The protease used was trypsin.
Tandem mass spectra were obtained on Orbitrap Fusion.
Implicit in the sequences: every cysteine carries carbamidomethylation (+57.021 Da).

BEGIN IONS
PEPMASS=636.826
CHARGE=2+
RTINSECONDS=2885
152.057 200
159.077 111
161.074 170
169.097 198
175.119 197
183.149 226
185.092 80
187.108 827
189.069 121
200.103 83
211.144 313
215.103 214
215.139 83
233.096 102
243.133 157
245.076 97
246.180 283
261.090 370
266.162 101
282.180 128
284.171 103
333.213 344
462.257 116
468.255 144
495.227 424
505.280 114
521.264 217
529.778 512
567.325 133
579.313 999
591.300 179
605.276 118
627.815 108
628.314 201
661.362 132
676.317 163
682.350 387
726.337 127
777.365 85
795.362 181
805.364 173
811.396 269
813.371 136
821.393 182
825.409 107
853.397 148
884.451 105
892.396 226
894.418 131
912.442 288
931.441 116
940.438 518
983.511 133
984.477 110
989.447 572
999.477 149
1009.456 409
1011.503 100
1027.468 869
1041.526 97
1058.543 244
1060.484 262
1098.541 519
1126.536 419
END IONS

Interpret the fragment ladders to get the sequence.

From precursor m/z 636.826 and charge 2+, the neutral mass comes to 1271.637 Da.

Stepping through the y ions from the C-terminus, beginning from water plus a proton (19.018):
y2 246.180: +227.162 = a gap that fits K + V (order open)
y3 333.213: +87.033 = S
y4 462.257: +129.044 = E
y5 591.300: +129.043 = E
y 1058.543: +467.243 = unidentified residues
From the final y ion to the full peptide (MH+): 214.10 = a gap that fits D + V (order open)

Reading the b ions from the N-terminus, with a proton (1.007) as the start:
b2 215.103: +214.096 = a gap that fits D + V (order open)
b4 468.255: +253.152 = a gap that fits P + R (order open)
b5 567.325: +99.070 = V
b6 682.350: +115.025 = D
b7 811.396: +129.046 = E
b8 940.438: +129.042 = E
b9 1027.468: +87.030 = S
b10 1126.536: +99.068 = V
From the last b ion up to MH+ less water: 128.10 = K

Combined: [214.096][253.152]VDEESVK. These steps give only the mass of each gap.

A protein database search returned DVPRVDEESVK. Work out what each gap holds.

Gap 214.096 -> DV (214.095)
Gap 253.152 -> PR (253.154)
Its calculated mass is 1271.636 Da, and the precursor gives 1271.637.

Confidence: confident, 99%
Fragment ions:
| m/z | ion |
|---|---|
| 187.108 | a2 |
| 215.103 | b2 |
| 245.076 | int DE |
| 246.180 | y2 |
| 284.171 | b5(2+) |
| 333.213 | y3 |
| 462.257 | y4 |
| 468.255 | b4 |
| 521.264 | y9-17(2+) |
| 529.778 | y9(2+) |
| 567.325 | b5 |
| 579.313 | y10(2+) |
| 591.300 | y5 |
| 627.815 | parent-18(2+) |
| 628.314 | parent-17(2+) |
| 682.350 | b6 |
| 726.337 | int PRVDEE |
| 811.396 | b7 |
| 912.442 | a8 |
| 940.438 | b8 |
| 999.477 | a9 |
| 1009.456 | b9-18 |
| 1027.468 | b9 |
| 1041.526 | y9-17 |
| 1058.543 | y9 |
| 1098.541 | a10 |
| 1126.536 | b10 |